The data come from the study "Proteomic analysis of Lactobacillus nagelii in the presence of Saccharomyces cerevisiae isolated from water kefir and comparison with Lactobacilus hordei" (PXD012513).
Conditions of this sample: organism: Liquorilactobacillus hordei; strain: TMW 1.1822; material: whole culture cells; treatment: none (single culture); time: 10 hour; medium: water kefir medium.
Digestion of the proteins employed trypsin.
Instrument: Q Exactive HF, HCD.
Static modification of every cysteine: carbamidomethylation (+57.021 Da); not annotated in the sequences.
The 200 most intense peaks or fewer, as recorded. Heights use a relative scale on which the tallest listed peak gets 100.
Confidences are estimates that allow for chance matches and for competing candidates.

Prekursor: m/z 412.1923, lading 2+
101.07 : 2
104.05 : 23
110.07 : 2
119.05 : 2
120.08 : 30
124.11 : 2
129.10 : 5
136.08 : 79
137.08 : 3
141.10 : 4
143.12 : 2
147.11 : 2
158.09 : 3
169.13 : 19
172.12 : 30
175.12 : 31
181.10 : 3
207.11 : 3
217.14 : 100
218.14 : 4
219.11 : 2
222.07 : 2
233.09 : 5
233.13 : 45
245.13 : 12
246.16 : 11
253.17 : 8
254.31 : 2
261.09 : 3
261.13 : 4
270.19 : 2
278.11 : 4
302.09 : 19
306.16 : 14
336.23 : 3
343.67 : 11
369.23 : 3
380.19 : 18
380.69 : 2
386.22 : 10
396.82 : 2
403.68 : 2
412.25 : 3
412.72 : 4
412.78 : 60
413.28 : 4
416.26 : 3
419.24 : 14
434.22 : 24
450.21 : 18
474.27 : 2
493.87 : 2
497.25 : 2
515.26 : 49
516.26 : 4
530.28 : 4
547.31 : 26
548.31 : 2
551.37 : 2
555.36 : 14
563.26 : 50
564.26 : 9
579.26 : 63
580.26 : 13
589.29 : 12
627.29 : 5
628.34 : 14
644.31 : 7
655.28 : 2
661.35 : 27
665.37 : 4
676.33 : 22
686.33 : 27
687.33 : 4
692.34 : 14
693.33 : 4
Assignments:
175.12 → y1 +R
246.16 → y2 +A
450.21 → y4 +GM(ox)
579.26 → y5 +E
692.34 → y6 +L
245.13 → b2 +ML
158.09 → y1-NH3
386.22 → y4-CH4SO
515.26 → y5-CH4SO
628.34 → y6-CH4SO
217.14 → a2
380.19 → precursor-CH4SO++
403.68 → precursor-NH3++
104.05 → imm. M
218.14 → a2 13C
380.69 → precursor-CH4SO++ 13C
516.26 → y5-CH4SO 13C
580.26 → y5 13C
Best candidate: MLEGM(ox)AR 45% or MIEGM(ox)AR 45% or M(ox)LEGMAR 5%
Measured neutral mass: 822.370 Da